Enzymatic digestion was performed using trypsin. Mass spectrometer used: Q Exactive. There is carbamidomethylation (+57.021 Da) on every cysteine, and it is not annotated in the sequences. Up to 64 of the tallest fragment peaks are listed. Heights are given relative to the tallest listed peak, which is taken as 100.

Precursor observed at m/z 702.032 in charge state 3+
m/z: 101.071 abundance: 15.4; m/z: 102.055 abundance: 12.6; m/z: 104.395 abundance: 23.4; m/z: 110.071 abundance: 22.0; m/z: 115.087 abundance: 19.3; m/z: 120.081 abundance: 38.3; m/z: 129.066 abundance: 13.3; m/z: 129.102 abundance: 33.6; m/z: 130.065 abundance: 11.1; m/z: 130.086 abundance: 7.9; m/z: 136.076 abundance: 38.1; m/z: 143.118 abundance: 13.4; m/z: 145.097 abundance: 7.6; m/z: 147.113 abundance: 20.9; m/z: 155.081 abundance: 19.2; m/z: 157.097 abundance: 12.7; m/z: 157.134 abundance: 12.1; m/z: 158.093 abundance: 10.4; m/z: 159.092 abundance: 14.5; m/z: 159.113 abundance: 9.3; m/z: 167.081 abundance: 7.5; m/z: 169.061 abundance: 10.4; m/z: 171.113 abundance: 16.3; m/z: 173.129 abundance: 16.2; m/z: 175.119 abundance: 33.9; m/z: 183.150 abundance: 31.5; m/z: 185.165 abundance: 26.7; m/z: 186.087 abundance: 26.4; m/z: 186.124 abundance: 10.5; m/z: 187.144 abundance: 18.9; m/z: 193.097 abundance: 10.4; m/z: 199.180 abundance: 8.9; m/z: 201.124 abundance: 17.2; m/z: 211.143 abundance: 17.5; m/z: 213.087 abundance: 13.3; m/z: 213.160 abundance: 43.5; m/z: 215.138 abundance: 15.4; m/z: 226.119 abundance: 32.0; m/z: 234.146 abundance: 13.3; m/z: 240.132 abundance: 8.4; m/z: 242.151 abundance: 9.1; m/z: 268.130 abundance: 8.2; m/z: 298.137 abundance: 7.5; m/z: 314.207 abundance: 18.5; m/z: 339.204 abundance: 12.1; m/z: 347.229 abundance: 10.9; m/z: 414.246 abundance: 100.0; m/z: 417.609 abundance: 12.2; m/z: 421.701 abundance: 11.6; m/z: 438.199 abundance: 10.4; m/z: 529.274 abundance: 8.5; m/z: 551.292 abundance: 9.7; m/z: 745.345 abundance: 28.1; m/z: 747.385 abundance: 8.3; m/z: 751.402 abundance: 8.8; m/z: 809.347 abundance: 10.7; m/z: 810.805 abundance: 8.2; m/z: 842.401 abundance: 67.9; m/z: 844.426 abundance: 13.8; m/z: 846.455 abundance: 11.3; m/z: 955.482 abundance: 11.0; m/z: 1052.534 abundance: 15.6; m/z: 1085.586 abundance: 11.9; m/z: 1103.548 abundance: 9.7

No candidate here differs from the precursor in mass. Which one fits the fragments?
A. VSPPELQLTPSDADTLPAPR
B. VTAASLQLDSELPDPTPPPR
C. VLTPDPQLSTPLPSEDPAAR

(C)
Matches (b and y ions) = 3 for A, 2 for B and 11 for C.

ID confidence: confident, 99%
Assigned peaks: {"y1 +R": 175.12, "y4 +PAA": 414.25, "y5 +D": 529.27, "y7 +SE": 745.35, "y8 +P": 842.40, "y8++": 421.70, "y9 +L": 955.48, "y10 +P": 1052.53, "b2 +VL": 213.16, "b3 +T": 314.21, "b7": 751.40, "y1-NH3": 158.09, "a2": 185.17, "int PAA": 240.13, "int PQL": 339.20, "int PDPQ": 438.20, "immonium Q": 101.07, "immonium E": 102.06}